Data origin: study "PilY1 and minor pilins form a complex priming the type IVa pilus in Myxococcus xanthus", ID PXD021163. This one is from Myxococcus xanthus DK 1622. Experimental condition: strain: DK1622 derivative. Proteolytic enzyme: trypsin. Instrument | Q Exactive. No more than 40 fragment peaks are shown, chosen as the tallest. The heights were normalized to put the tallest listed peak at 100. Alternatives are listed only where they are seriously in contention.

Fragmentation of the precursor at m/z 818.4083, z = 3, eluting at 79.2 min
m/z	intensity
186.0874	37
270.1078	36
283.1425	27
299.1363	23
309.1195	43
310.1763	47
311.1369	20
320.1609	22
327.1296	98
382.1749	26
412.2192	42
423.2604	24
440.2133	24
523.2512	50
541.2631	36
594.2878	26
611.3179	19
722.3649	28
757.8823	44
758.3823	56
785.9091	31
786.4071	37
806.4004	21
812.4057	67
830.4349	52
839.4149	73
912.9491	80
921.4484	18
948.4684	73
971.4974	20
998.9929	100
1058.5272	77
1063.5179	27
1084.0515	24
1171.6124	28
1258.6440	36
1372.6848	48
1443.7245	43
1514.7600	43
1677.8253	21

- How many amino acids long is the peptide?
  22 amino acid residues.

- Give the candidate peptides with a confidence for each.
  QGTGLTAFYAANSLSNYRDLYK
Estimated probability: 99%

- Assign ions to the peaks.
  {"b2": 186.09, "b3-NH3": 270.11, "internal FY-CO": 283.14, "y2": 310.18, "internal FY": 311.14, "internal TAF": 320.16, "b4-NH3": 327.13, "internal AFY": 382.17, "y3": 423.26, "b5-NH3": 440.21, "b6-NH3": 541.26, "b7-H2O": 611.32, "y12 2+": 722.36, "y13 2+": 757.88, "b8-H2O": 758.38, "precursor-H2O 3+": 812.41, "y14 2+": 839.41, "y15 2+": 912.95, "b9-H2O": 921.45, "y16 2+": 948.47, "y7": 971.50, "y17 2+": 998.99, "y8": 1058.53, "b11-H2O": 1063.52, "y19 2+": 1084.05, "y9": 1171.61, "y10": 1258.64, "y11": 1372.68, "y12": 1443.72, "y13": 1514.76, "y14": 1677.83}

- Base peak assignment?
  The peak at m/z 998.9929 is y17 2+: the last 17 residues (TAFYAANSLSNYRDLYK), charge 2+.